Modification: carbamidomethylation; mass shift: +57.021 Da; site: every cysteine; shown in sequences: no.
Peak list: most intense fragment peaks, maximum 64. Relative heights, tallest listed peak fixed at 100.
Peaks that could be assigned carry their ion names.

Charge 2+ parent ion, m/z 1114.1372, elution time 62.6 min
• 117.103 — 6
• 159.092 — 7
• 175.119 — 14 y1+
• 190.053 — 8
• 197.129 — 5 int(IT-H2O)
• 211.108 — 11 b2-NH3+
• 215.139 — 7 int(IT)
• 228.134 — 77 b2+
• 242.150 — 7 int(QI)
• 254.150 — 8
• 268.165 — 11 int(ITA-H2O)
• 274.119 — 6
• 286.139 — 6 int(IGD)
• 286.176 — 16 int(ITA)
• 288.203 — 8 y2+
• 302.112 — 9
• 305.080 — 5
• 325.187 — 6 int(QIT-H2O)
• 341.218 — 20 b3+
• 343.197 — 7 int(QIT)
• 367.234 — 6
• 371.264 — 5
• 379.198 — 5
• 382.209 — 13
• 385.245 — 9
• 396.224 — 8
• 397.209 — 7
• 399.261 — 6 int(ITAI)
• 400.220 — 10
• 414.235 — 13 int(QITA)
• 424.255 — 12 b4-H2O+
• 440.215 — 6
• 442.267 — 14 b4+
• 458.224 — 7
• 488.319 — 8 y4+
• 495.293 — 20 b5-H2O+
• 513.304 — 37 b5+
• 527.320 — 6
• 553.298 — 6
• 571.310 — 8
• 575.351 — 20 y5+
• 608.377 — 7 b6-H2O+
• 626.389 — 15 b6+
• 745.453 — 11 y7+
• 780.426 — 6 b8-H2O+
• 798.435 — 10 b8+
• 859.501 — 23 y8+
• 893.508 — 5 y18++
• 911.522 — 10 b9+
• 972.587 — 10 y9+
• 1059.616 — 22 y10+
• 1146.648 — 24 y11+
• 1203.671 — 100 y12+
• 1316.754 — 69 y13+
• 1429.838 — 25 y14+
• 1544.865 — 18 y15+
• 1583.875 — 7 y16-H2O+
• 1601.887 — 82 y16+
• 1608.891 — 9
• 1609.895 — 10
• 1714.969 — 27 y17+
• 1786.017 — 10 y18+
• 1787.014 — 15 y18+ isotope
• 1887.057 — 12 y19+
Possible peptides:
* VQITAIGDILGSSINGLSSLIR 0.99
PTMs: none | Calculated monoisotopic mass: 2226.2583 Da | Error: +0.7 ppm | Explained intensity: 84% | Bond coverage: 18 of 21 | Protein: CD109 antigen (Cd109, Q8R422) | Location: 897-918 | Observed mass: 2226.260 Da | Residues whose order the peaks leave open: V1-Q2, G16-L17, S19-L20

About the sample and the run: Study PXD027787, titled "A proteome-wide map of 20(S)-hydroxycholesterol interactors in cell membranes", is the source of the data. Species sampled: Mus musculus. Recorded for this sample: strain: NIH3T3; material: cell lysate; extract: biotinylated 20(S)-hydroxycholesterol probe pulldown. Cleaved with trypsin. MS/MS fragmentation: HCD.